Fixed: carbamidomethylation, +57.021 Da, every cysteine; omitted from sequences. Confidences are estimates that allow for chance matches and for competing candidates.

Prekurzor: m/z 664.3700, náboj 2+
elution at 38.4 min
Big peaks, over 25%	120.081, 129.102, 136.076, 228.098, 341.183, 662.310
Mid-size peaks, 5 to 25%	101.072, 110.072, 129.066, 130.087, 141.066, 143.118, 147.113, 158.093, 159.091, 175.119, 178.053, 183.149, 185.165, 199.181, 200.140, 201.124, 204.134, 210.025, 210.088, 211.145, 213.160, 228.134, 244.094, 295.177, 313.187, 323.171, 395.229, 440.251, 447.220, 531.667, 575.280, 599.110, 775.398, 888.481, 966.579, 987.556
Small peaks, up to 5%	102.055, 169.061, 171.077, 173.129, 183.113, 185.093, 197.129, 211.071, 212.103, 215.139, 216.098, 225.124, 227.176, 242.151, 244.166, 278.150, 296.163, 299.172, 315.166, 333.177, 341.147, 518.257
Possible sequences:
1. [+42.0106]-ANLVLLSGANEGK	0.90
PTMs: acetylation on the N-terminus | Chemical formula: C57H98N16O20 | Calculated mass: 1326.7143 Da | Precursor error: +8.4 ppm | Protein match: Nardilysin (NRDC, O43847) | Protein's organism: Homo sapiens
Peak annotations: 101.07 internal GA-CO, 102.06 Imm-E, 129.07 internal GA, 129.10 y1-H2O, 130.09 y1-NH3, 147.11 y1, 173.13 internal LS-CO, 183.11 internal LS-H2O, 185.17 internal LV-CO, 199.18 internal LL-CO, 200.14 internal NL-CO, 201.12 internal LS, 204.13 y2, 210.09 b2-H2O, 211.07 b2-NH3, 213.16 internal LV, 216.10 internal SGA, 227.18 internal LL, 228.10 b2, 228.13 internal NL, 244.09 internal NE, 313.19 a3, 315.17 y3-H2O, 323.17 b3-H2O, 333.18 y3, 341.18 b3, 440.25 b4, 447.22 y4, 518.26 y5, 575.28 y6, 662.31 y7, 775.40 y8, 888.48 y9, 987.56 y10

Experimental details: The biological source of the sample is Homo sapiens. Experimental condition: material: ejaculated spermatozoa. Proteins were cut into peptides with trypsin. The fragmentation method was HCD.